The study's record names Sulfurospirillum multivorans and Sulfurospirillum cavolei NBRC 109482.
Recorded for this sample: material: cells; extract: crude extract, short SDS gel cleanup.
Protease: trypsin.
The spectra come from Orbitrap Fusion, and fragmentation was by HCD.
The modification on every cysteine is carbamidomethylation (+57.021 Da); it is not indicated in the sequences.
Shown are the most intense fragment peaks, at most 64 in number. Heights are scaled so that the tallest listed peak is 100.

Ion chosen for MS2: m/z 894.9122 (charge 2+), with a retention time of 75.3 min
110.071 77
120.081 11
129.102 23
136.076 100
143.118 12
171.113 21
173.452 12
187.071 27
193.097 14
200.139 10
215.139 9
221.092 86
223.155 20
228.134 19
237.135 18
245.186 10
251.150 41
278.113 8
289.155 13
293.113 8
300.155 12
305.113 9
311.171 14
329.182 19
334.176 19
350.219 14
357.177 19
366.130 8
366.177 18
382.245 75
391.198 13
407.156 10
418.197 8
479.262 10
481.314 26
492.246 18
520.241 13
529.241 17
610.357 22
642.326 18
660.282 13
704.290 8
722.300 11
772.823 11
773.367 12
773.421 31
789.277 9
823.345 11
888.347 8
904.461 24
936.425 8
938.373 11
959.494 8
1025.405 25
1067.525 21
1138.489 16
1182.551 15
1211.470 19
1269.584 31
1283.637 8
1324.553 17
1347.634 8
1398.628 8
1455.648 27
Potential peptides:
  YGLGESDYMYEVHIL (confidence 99%)
Modifications: none | Formula: C82H117N17O26S | Explained intensity: 73% | Backbone bonds with an ion: 12 of 14 | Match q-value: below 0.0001 | Precursor neutral mass: 1787.810 Da | Stretches of unproven order: Y1-G2
Peak annotations: imm. Y at 136.08; b2 at 221.09; imm. H at 110.07; y3 at 382.25; int HI at 251.15; y6 at 773.42; y10 at 1269.58; y12 at 1455.65; int GE at 187.07; y4 at 481.31; y7 at 904.46; y5 at 610.36; y8 at 1067.53; int GL at 171.11; int HI-CO at 223.16; int GLG at 228.13; b3 at 334.18; int GLGE at 357.18; a5 at 492.25; int VH at 237.14; int EVH at 366.18; int YEVH at 529.24; y9 at 1182.55; int VHI at 350.22; a2 at 193.10; b4 at 391.20; b5 at 520.24; int GL-CO at 143.12; int LGE at 300.16; b13++ at 772.82; b7 at 722.30; y2 at 245.19; int EVHI at 479.26; b7-H2O at 704.29; int YE at 293.11; y11 at 1398.63; int SDY at 366.13